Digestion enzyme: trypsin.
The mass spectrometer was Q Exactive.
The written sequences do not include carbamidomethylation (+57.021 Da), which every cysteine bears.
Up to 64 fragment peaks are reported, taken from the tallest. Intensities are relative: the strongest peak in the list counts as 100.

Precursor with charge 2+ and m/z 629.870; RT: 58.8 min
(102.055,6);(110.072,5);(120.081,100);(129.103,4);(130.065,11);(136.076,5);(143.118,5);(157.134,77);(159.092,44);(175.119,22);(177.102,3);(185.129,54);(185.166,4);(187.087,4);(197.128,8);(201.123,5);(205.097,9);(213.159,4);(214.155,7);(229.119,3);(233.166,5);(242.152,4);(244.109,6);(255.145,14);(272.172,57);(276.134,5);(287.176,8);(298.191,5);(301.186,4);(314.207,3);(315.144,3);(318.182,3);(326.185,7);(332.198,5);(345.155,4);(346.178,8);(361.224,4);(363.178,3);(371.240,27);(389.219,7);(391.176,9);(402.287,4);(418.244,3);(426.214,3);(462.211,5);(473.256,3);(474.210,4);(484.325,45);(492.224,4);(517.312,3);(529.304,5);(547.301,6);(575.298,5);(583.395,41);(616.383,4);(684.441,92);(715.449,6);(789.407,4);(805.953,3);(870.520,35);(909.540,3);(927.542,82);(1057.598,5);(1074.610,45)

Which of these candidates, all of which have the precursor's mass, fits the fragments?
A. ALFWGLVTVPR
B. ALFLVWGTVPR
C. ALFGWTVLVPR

C, peptide ALFGWTVLVPR. The counts of b and y ions that match are 9 for A, 8 for B and 13 for C.

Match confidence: almost certain
Peak assignments: 175.12 y1 +R, 272.17 y2 +P, 371.24 y3 +V, 484.33 y4 +L, 583.40 y5 +V, 684.44 y6 +T, 870.52 y7 +W, 927.54 y8 +G, 1074.61 y9 +F, 185.13 b2 +AL, 332.20 b3 +F, 389.22 b4 +G, 575.30 b5 +W, 255.15 y2-NH3, 909.54 y8-H2O, 157.13 a2, 361.22 a4, 547.30 a5, 177.10 int. FG-CO, 185.17 int. VL-CO, 197.13 int. VP, 201.12 int. TV, 205.10 int. FG, 213.16 int. VL, 244.11 int. GW, 314.21 int. TVL, 318.18 int. LFG, 345.16 int. GWT, 391.18 int. FGW, 492.22 int. FGWT, 120.08 Imm-F, 159.09 Imm-W